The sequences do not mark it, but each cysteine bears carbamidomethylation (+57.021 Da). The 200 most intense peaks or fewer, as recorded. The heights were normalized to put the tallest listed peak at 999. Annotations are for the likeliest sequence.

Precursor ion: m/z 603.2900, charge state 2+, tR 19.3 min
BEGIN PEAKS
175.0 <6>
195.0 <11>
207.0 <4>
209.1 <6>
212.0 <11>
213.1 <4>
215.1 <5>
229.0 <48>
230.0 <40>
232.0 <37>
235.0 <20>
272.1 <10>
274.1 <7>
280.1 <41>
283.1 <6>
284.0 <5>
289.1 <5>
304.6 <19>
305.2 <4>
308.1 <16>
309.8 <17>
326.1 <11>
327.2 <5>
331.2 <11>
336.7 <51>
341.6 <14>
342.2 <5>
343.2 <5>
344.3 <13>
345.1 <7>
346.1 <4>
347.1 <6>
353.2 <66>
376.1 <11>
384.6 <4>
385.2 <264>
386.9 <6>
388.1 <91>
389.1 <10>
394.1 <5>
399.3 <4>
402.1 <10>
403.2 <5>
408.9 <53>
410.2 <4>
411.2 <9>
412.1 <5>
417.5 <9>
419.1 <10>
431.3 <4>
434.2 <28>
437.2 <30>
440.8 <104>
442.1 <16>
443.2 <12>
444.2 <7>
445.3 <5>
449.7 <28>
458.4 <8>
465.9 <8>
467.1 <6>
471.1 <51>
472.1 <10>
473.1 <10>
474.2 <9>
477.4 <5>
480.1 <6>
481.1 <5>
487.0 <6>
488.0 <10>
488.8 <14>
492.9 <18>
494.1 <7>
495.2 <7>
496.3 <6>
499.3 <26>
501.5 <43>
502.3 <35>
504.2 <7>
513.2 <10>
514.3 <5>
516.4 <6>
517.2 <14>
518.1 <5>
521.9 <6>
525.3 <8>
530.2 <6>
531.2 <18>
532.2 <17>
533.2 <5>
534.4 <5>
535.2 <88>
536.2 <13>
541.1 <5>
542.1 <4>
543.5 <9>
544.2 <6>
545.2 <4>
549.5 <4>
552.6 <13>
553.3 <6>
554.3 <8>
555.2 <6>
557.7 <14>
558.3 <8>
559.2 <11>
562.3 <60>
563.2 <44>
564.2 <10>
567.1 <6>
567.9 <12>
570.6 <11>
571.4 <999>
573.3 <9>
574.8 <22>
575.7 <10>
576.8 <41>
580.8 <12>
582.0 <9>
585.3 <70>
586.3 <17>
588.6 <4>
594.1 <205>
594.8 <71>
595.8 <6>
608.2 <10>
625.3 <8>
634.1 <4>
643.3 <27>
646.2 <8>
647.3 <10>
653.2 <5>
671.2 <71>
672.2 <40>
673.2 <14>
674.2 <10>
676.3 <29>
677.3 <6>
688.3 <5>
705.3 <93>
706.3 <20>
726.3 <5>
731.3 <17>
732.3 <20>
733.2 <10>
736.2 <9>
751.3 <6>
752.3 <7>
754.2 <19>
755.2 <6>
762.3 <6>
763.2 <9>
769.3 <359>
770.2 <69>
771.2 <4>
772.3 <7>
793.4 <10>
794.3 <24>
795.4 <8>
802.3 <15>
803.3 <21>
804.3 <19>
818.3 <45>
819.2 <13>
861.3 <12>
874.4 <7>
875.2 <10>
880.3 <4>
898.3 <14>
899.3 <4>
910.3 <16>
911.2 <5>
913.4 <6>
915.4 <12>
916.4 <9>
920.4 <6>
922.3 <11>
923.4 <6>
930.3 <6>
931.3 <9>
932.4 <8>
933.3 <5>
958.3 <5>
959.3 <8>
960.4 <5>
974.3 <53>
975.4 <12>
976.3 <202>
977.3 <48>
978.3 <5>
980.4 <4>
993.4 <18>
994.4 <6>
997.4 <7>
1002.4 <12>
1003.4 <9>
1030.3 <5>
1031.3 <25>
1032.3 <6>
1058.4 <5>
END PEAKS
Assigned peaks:
- 232.0: y2
- 280.1: a3
- 385.2: y7²⁺
- 388.1: y4
- 389.1: y4+i
- 437.2: b4
- 440.8: y8-H2O²⁺
- 449.7: y8²⁺
- 499.3: y9²⁺
- 535.2: y5
- 536.2: y5+i
- 594.1: precursor-H2O²⁺
- 643.3: a6
- 671.2: b6
- 769.3: y7
- 770.2: y7+i
- 818.3: b7
- 819.2: b7+i
- 974.3: b9
- 975.4: b9+i
- 1031.3: b10
- 1032.3: b10+i
Peptide: (-17.03)-QPVEPHM(+15.99)GVGR
Estimated probability: 0.99
Close rivals: none close
Mods: cyclisation to pyroglutamate on the N-terminus and oxidation on M7 | Molecular formula: C51H80N16O16S | Precursor error: -0.4 ppm | Bond coverage: 7 of 10

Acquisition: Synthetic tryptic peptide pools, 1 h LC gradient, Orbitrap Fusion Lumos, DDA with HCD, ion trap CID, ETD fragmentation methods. Fragmentation | CID. The fragment scans are low resolution (about ±0.5 m/z). These are synthetic peptides, not a digest.